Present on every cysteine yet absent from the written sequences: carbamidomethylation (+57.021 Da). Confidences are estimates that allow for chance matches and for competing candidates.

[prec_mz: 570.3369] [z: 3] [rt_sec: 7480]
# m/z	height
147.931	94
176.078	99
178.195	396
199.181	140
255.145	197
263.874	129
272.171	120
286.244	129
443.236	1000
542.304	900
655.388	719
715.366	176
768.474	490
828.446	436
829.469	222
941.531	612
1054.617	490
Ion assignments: y2 (272.171) | y4 (443.236) | y5 (542.304) | y6 (655.388) | y7 (768.474) | b5 (715.366) | b6 (828.446) | b7 (941.531) | b8 (1054.617) | y2-NH3 (255.145)
Ranked matches:
1. FWRPQLLLLVGNPR	high
Modifications: none
Formula: C82H129N23O17
Theoretical neutral mass: 1707.9937 Da
Error: -2.8 ppm
Explained intensity: 81%
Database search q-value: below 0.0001
Protein: Solute carrier family 12 member 9 (SLC12A9, Q9BXP2)
Protein positions: 529-542
Measured neutral mass: 1707.989 Da
Order taken from the database: F1-Q5, G11-N12, P13-R14

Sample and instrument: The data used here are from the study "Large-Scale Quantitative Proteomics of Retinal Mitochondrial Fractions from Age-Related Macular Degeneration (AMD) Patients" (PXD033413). Sample organism: Homo sapiens. Sample details: material: retinal pigment epithelium, organelle-enriched fraction; clinical group: early AMD (Minnesota Grading System stage 2). Proteolysis was carried out with trypsin. Analysis was carried out on Orbitrap Fusion Lumos.